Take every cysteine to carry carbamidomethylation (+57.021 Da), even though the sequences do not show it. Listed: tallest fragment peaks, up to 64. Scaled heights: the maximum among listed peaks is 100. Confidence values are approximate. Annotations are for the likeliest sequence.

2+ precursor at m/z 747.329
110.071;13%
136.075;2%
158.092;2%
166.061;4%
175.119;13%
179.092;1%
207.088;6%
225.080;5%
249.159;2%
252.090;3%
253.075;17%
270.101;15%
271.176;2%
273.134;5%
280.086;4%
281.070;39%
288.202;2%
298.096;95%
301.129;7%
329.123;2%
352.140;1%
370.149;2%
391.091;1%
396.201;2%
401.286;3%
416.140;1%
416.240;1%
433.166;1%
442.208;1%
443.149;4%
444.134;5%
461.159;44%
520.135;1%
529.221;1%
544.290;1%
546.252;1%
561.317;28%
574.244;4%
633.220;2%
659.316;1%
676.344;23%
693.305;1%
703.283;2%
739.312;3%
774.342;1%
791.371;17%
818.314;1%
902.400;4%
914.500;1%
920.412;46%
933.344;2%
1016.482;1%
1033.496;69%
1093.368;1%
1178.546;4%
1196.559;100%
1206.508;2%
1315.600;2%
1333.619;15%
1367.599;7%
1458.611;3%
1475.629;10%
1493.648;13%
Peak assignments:
m/z 175.119: y1 +R
m/z 288.202: y2 +L
m/z 401.286: y3 +L
m/z 561.317: y4 +C
m/z 676.344: y5 +D
m/z 791.371: y6 +D
m/z 920.412: y7 +E
m/z 1033.496: y8 +I
m/z 1196.559: y9 +Y
m/z 1333.619: y10 +H
m/z 298.096: b2 +CH
m/z 461.159: b3 +Y
m/z 574.244: b4 +I
m/z 703.283: b5 +E
m/z 818.314: b6 +D
m/z 933.344: b7 +D
m/z 1093.368: b8 +C
m/z 158.092: y1-17
m/z 271.176: y2-17
m/z 544.290: y4-17
m/z 659.316: y5-17
m/z 774.342: y6-17
m/z 902.400: y7-18
m/z 1178.546: y9-18
m/z 1315.600: y10-18
m/z 280.086: b2-18
m/z 443.149: b3-18
m/z 270.101: a2
m/z 433.166: a3
m/z 546.252: a4
m/z 1493.648: precursor
m/z 273.134: int. HY-28
m/z 301.129: int. HY
m/z 391.091: int. DDC
m/z 520.135: int. EDDC
m/z 110.071: imm(H)
m/z 136.075: imm(Y)
Call: CHYIEDDCLLR
Reliability: near certain, 99%
Modifications: only the fixed ones
Molecular formula: C62H96N18O21S2
Theoretical neutral mass: 1492.6439 Da
Share of listed intensity explained: 82%
Cleavages seen: 10 of 10
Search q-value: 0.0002

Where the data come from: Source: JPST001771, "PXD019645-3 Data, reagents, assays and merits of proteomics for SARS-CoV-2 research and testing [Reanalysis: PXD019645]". Experimental condition: material: cells. Proteolysis was carried out with trypsin. Recorded on Orbitrap Fusion Lumos.